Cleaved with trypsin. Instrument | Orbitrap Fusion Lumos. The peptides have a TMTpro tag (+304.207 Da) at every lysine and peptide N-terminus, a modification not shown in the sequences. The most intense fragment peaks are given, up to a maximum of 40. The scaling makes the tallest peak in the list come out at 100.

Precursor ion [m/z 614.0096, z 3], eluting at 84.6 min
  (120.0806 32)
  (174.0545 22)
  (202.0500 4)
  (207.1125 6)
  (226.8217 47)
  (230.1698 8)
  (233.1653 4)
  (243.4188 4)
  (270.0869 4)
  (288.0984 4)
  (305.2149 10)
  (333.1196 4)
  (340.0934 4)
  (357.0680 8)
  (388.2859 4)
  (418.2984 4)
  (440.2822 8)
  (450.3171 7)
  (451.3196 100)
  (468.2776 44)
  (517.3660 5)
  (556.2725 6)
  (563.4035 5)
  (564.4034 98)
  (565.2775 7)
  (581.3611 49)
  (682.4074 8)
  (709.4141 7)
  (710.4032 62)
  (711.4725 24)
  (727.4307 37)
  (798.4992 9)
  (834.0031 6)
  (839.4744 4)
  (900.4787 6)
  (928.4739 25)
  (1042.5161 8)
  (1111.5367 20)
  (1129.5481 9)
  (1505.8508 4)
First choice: YLEW[Dioxidation]NSFLK, high
Mods: dioxidation on W4; Elemental formula: C75[13C]14H132N14[15N]4O23; Monoisotopic mass: 1839.0064 Da; Error: +0.3 ppm; Bonds covered: 8 of 8; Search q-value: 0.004; Protein: ABC-type Dipeptide transport protein, periplasmic (dppA, Q6MQU9); Species: Bdellovibrio bacteriovorus; Measured neutral mass: 1839.007 Da; Residues the ladder does not order: none
Interpreted peaks: y1+ 451.3196, y2+ 564.4034, b3+ 710.4032, b2+ 581.3611, b1+ 468.2776, immonium F 120.0806, b4+ 928.4739, y3+ 711.4725, b6-H2O+ 1111.5367, cleaved tag 305.2149, b6+ 1129.5481, y4+ 798.4992, a3+ 682.4074, b5+ 1042.5161, a1+ 440.2822, a4+ 900.4787, int W[Dioxidation]N 333.1196